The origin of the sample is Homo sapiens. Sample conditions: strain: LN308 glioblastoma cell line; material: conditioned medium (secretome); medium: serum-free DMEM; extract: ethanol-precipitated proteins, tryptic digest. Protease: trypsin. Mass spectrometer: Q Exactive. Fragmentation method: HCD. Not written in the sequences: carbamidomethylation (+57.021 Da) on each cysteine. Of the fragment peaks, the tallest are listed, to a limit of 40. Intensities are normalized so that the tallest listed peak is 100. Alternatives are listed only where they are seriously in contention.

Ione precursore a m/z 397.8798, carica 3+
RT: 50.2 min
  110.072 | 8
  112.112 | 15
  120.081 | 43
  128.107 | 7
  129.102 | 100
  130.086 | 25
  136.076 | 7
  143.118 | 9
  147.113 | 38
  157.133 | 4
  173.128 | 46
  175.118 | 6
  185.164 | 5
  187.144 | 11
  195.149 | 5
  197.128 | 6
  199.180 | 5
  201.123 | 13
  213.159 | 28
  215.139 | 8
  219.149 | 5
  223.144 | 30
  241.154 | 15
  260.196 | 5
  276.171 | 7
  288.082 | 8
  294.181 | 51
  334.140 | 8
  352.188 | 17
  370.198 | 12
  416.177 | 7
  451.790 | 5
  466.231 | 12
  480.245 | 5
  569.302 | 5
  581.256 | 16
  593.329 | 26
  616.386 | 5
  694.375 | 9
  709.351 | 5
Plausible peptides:
1. [Delta:H(2)C(2)]-ITEIKDGDFK (prob. 85%)
2. anything else (prob. 15%)
Modifications: an acetaldehyde adduct on the N-terminus
Theoretical neutral mass: 1190.6183 Da
Precursor error: -0.6 ppm
Explained intensity: 67%
Cleavages seen: 7 of 9
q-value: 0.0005
Protein: Decorin (DCN, P07585)
Precursor neutral mass: 1190.618 Da
Stretches of unproven order: I1-T2, G7-D8
Assignments: a1 (112.11), F immonium (120.08), y1-H2O (129.10), y1-NH3 (130.09), y1 (147.11), a2 (213.16), b2-H2O (223.14), b2 (241.15), y2-H2O (276.17), DGD internal (288.08), y2 (294.18), b3-H2O (352.19), b3 (370.20), KDGD internal (416.18), y4 (466.23), y5 (581.26), y6 (709.35)